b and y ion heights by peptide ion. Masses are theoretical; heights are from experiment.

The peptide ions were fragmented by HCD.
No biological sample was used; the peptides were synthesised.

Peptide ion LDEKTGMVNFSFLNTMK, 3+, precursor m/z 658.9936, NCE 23
147.113: 0.05 = y1
229.118: 0.19 = b2
377.202: 0.05 = y6^2
379.201: 0.04 = y3
437.721: 0.04 = b8^2
493.244: 0.23 = y4
494.252: 0.18 = y8^2
494.742: 0.39 = b9^2
551.273: 0.11 = y9^2
568.276: 0.29 = b10^2
600.808: 0.04 = y10^2
606.328: 0.41 = y5
611.792: 0.19 = b11^2
644.325: 0.04 = b6
753.396: 0.69 = y6
775.365: 0.30 = b7
809.410: 0.04 = y14^2
840.428: 1.00 = y7
873.931: 0.25 = y15^2
874.434: 0.56 = b8
931.445: 0.22 = y16^2
987.497: 0.38 = y8
988.477: 0.51 = b9
1101.540: 0.20 = y9

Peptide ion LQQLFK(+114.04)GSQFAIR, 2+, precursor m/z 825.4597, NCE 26
175.119: 0.19 = y1
242.150: 0.41 = b2
288.203: 0.08 = y2
359.240: 0.14 = y3
370.208: 0.47 = b3
483.293: 0.24 = b4
506.309: 0.12 = y4
510.783: 0.02 = y8^2
584.317: 0.08 = y9^2
630.361: 0.14 = b5
634.367: 0.08 = y5
640.859: 0.05 = y10^2
704.888: 0.43 = y11^2
721.399: 0.15 = y6
768.918: 0.25 = y12^2
778.421: 1.00 = y7
872.499: 0.31 = b6
929.520: 0.05 = b7
1016.552: 0.03 = b8
1020.559: 0.62 = y8
1144.611: 0.04 = b9
1167.627: 0.72 = y9
1280.711: 0.45 = y10
1291.679: 0.05 = b10
1362.716: 0.04 = b11
1408.770: 0.30 = y11
1475.801: 0.07 = b12

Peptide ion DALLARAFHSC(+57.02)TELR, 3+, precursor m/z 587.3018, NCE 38
175.119: 0.40 = y1
187.071: 0.50 = b2
288.203: 0.72 = y2
300.155: 0.23 = b3
320.692: 0.01 = b6^2
339.666: 0.02 = y5^2
413.239: 0.03 = b4
417.246: 0.06 = y3
451.711: 0.12 = y7^2
484.277: 0.11 = b5
498.275: 0.05 = b9^2
518.293: 0.19 = y4
541.791: 0.05 = b10^2
560.764: 0.03 = y9^2
621.806: 0.03 = b11^2
638.814: 0.08 = y10^2
640.378: 0.09 = b6
674.333: 0.54 = y11^2
678.324: 0.32 = y5
711.415: 0.15 = b7
730.875: 1.00 = y12^2
765.356: 0.80 = y6
787.417: 0.48 = y13^2
822.936: 0.03 = y14^2
858.483: 0.36 = b8
902.415: 0.17 = y7
995.542: 0.04 = b9
1049.483: 0.05 = y8
1120.520: 0.08 = y9

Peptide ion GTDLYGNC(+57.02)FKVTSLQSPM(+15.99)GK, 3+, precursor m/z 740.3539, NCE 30
147.113: 0.11 = y1
159.076: 0.13 = b2
204.134: 0.11 = y2
274.103: 0.63 = b3
351.170: 0.04 = y3
387.187: 0.24 = b4
388.702: 0.04 = y7^2
448.222: 0.39 = y4
535.254: 0.37 = y5
550.251: 0.09 = b5
596.324: 0.05 = y11^2
607.272: 0.08 = b6
663.313: 0.28 = y6
678.816: 0.04 = b12^2
749.873: 0.08 = y13^2
776.397: 0.16 = y7
806.895: 0.07 = y14^2
835.405: 0.87 = y15^2
863.429: 0.27 = y8
916.937: 1.00 = y16^2
964.477: 0.36 = y9
973.479: 0.17 = y17^2
1030.993: 0.32 = y18^2
1063.545: 0.15 = y10
1081.516: 0.04 = y19^2
1156.509: 0.05 = b10
1191.640: 0.05 = y11
1255.578: 0.04 = b11

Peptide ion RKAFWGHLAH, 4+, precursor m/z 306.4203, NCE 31
143.105: 0.02 = b2^2
156.077: 1.00 = y1
178.624: 0.11 = b3^2
227.114: 0.40 = y2
239.132: 0.15 = y4^2
252.158: 0.03 = b4^2
267.643: 0.09 = y5^2
285.203: 0.26 = b2
340.198: 0.22 = y3
356.240: 0.12 = b3
360.682: 0.09 = y6^2
373.708: 0.06 = b6^2
434.217: 0.03 = y7^2
442.238: 0.05 = b7^2
477.257: 0.05 = y4
503.309: 0.04 = b4
534.278: 0.23 = y5
720.358: 0.04 = y6